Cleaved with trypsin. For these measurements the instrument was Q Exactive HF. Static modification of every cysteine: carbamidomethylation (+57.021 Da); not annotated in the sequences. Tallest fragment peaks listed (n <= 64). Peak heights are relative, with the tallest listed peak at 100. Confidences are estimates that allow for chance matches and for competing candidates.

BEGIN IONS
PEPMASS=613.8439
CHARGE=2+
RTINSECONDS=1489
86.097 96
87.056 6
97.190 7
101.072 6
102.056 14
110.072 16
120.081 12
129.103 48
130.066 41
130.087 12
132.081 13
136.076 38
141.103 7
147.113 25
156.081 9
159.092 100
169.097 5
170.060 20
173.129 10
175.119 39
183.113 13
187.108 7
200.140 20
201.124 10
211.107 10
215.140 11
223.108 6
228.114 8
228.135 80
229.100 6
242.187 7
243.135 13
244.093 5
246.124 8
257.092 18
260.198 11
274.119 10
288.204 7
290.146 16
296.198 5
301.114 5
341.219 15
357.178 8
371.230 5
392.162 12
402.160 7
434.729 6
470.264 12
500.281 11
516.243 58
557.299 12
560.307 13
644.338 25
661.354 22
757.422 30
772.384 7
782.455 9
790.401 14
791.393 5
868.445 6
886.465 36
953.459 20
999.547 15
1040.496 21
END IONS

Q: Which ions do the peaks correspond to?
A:
- y(1) +R, 175.119
- y(2) +D, 290.146
- y(4) +PE, 516.243
- y(5) +K, 644.338
- y(6) +L, 757.422
- y(7) +E, 886.465
- y(8) +I, 999.547
- y(8)^2+, 500.281
- y(9)^2+ +N, 557.299
- b(2) +LN, 228.135
- b(3) +I, 341.219
- b(4) +E, 470.264
- y(3)-NH3, 402.160
- y(7)-H2O^2+, 434.729
- b(2)-NH3, 211.107
- a(2), 200.140
- internal IE-CO, 215.140
- internal LK, 242.187
- internal IE, 243.135
- internal NIE, 357.178
- internal ELK, 371.230
- imm L/I, 86.097
- imm N, 87.056
- imm E, 102.056

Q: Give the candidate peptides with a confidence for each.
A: LNIELKPEDR, probability 0.99

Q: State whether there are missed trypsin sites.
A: None.

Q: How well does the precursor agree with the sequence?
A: Referenced to the computed m/z of 613.8406, the error is +5.4 ppm.

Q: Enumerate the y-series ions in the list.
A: y1, y2, y4, y5, y6, y7, y8 and y9.

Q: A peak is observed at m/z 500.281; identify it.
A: m/z: 500.281 | Ion: y(8)^2+ | Description: the last 8 residues (IELKPEDR), charge 2+